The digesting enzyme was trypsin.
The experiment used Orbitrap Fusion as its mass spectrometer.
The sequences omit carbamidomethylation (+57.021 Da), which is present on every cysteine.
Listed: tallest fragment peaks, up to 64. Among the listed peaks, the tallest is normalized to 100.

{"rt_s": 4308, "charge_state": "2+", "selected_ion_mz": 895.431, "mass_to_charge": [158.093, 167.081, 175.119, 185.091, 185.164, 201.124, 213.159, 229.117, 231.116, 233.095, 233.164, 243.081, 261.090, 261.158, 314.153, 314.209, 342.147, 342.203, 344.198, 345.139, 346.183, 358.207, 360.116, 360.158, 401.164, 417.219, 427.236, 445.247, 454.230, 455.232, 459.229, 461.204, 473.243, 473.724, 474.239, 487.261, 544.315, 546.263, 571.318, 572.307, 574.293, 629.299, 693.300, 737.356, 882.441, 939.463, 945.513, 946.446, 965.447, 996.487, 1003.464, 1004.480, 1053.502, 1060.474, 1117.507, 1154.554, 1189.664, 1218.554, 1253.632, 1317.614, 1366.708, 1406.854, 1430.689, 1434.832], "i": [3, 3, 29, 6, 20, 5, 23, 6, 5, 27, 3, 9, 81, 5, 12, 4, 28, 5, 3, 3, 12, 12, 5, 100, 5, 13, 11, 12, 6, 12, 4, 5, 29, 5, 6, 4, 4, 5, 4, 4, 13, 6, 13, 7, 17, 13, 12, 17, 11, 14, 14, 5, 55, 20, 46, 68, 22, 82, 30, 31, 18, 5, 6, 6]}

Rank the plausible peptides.
  EMVIVTGGGPGVM[Oxidation]EAGNR: 99%

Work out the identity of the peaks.
158.093 y1-NH3; 175.119 y1; 185.164 internal-VI-CO; 201.124 internal-VT; 213.159 internal-VI; 231.116 internal-MV; 233.095 a2; 243.081 b2-H2O; 261.090 b2; 314.209 internal-IVT; 342.147 b3-H2O; 344.198 internal-MVI; 346.183 y3; 360.158 b3; 417.219 y4; 445.247 a4; 455.232 b4-H2O; 473.243 b4; 473.724 y9²⁺; 544.315 a5; 546.263 y5; 572.307 b5; 629.299 y6-CH4SO; 693.300 y6; 882.441 y9-CH4SO; 939.463 y10-CH4SO; 946.446 y9; 996.487 y11-CH4SO; 1003.464 y10; 1053.502 y12-CH4SO; 1060.474 y11; 1117.507 y12; 1154.554 y13-CH4SO; 1218.554 y13; 1317.614 y14; 1366.708 y15-CH4SO; 1430.689 y15

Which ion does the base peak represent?
It is b3 at m/z 360.158: the first 3 residues (EMV), charge 1+.

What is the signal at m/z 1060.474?
The peak at m/z 1060.474 belongs to y11, i.e. the last 11 residues (GGPGVMEAGNR), charge 1+.

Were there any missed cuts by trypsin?
It has none.

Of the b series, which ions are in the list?
b2, b3, b4 and b5.